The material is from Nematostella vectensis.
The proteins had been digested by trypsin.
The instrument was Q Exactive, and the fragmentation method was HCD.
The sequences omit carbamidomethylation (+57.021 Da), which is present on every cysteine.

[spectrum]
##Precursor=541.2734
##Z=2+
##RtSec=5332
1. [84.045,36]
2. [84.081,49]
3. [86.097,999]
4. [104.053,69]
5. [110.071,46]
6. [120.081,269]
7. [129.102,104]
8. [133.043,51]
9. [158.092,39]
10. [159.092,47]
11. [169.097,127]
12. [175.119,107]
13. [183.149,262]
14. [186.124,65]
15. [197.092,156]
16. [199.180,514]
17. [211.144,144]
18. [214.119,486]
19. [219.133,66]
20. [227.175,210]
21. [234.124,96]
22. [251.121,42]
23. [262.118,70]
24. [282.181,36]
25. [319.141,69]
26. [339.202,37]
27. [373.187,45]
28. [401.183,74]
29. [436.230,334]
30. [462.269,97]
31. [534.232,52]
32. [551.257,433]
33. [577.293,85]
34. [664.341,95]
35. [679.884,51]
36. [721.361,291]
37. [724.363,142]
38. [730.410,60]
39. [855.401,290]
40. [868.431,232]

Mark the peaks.
y1+ +R 175.119 | y4+ +GFG 436.230 | y5+ +N(deam) 551.257 | y6+ +I 664.341 | y7+ +G 721.361 | y8+ +F 868.431 | b2+ +VN 214.119 | y1-NH3+ 158.092 | y5-NH3+ 534.232 | b2-NH3+ 197.092 | b4-NH3+ 401.183 | a2+ 186.124 | internal NF-CO 234.124 | internal NF 262.118 | internal NFG 319.141 | imm(L/I) 86.097 | imm(F) 120.081

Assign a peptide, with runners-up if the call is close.
VNFGIN(deam)GFGR 99%

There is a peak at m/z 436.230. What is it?
m/z 436.230 corresponds to y4+, i.e. the last 4 residues (GFGR), charge 1+.

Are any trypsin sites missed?
No, none.